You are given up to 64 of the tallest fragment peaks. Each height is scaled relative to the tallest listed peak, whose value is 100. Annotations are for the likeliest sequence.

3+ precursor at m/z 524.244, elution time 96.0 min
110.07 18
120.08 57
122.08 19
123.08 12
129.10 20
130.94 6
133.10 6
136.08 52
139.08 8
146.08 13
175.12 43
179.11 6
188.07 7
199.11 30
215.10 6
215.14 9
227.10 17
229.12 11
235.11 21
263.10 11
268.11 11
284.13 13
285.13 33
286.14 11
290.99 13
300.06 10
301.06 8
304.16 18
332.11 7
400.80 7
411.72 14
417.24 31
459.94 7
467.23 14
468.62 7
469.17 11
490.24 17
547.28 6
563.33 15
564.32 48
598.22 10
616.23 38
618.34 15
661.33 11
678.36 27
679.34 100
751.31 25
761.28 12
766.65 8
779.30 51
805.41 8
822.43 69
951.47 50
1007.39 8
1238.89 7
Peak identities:
110.07	imm. H
120.08	imm. F
136.08	imm. Y
175.12	y1
229.12	internal ID
235.11	internal DF-CO
263.10	internal DF
285.13	b2
304.16	y2
332.11	internal SED
417.24	y3
469.17	internal HSED
564.32	y4
598.22	b5-H2O
616.23	b5
661.33	y5-H2O
679.34	y5
751.31	a6
761.28	b6-H2O
779.30	b6
Top hit: FHSEDYIDFLQ[Deamidated]R
P(correct): 0.99
Other candidates: none found
Elemental formula: C72H99N17O23; Monoisotopic mass: 1569.7100 Da; Matched intensity: 55%; Backbone bonds with an ion: 8 of 11; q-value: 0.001; From protein: Histone deacetylase 3 (Hdac3, O88895); Residues: 61-72; Protein's organism: Mus musculus; Measured neutral mass: 1569.710 Da; Order not shown by the fragments: F1-H2, S3-D5

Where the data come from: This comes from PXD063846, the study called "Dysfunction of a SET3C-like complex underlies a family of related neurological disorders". Species sampled: Mus musculus. Sample details: strain: Flp-In T-REx 293; material: cells; genotype: TBLR1 knockout; treatment: bait: wild-type TBLR1-mCherry. Proteins were digested with trypsin. The experiment used HCD for fragmentation.